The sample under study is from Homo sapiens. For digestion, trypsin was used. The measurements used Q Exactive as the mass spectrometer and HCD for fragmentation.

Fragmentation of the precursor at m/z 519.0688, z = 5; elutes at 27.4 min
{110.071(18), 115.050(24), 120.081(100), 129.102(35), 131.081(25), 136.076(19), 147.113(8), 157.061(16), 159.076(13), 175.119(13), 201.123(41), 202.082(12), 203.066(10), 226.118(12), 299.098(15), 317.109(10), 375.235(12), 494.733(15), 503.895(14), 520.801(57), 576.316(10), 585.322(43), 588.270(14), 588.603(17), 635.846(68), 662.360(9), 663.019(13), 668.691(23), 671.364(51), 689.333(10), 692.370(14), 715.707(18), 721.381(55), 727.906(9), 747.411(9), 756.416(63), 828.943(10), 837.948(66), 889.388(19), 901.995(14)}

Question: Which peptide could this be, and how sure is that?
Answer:
  GGSDISASNKYGLATEGTRHTLTVR (prob. 0.99)

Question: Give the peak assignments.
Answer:
635.846  y11^2+
837.948  y15^2+
756.416  y14^2+
520.801  y9^2+
721.381  y20^3+
671.364  y12^2+
585.322  y10^2+
201.123  internal-IS
131.081  internal-SA-CO
115.050  b2
668.691  y18^3+
136.076  immonium Y
110.071  immonium H
299.098  b4-H2O
901.995  y16^2+
692.370  y19^3+
175.119  y1
159.076  internal-SA
375.235  y3
202.082  b3
317.109  b4
203.066  internal-SD
828.943  y15-H2O^2+
576.316  y10-H2O^2+
747.411  y14-H2O^2+
727.906  y13^2+
662.360  y12-H2O^2+

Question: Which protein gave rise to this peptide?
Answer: Myosin-binding protein C, cardiac-type (MYBPC3, Q14896), residues 45 to 69.